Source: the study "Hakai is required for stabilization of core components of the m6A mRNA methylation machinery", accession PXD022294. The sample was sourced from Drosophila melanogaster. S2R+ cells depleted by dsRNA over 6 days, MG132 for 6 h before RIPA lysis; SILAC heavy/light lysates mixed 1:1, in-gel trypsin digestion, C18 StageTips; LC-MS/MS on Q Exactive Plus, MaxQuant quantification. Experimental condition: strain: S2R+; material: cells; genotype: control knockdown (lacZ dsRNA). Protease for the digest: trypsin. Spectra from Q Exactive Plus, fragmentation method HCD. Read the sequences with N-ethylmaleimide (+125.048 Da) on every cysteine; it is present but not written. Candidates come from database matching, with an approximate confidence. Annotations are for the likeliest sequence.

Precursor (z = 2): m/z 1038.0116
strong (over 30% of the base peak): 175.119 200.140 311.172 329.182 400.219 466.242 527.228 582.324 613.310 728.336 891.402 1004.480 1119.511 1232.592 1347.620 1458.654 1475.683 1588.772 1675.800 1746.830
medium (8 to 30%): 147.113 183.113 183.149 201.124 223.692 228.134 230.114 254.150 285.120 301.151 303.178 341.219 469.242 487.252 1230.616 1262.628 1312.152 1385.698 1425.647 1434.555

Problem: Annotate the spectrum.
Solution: 175.119 y1+, 303.178 y2+, 466.242 y3+, 613.310 y4+, 728.336 y5+, 891.402 y6+, 1004.480 y7+, 1119.511 y8+, 1232.592 y9+, 1347.620 y10+, 1475.683 y11+, 1588.772 y12+, 1675.800 y13+, 1746.830 y14+, 201.124 b2+, 329.182 b3+, 400.219 b4+, 487.252 b5+, 1458.654 y11-NH3+, 183.113 b2-H2O+, 311.172 b3-H2O+, 469.242 b5-H2O+, 582.324 b6-H2O+, 230.114 internal TQ, 301.151 internal TQA

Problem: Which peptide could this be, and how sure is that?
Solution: VTQASLQDLDIYDFYQR
Probability: 99%

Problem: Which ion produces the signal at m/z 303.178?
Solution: The peak at m/z 303.178 is the ion y2+, which here means the last 2 residues (QR), charge 1+.